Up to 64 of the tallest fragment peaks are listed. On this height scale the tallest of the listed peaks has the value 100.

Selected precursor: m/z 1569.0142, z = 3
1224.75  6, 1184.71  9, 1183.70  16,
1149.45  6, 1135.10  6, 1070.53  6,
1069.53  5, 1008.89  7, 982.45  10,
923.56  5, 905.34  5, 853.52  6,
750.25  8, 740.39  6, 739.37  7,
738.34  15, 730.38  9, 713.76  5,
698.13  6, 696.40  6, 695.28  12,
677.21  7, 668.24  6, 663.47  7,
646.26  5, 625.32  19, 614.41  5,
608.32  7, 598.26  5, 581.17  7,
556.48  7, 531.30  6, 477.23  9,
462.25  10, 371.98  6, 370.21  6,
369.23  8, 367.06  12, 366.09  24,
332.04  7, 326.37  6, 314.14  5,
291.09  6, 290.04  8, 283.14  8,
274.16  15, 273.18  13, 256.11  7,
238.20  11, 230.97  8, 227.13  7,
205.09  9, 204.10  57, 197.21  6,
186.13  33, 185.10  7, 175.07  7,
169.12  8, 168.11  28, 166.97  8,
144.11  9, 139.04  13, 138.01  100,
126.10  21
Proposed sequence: unassigned
Precursor neutral mass: 4704.021 Da

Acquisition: The sample comes from Mus musculus. Instrument of acquisition: Orbitrap Fusion Lumos. Fragments were measured at unit resolution, so match them within 0.5 m/z.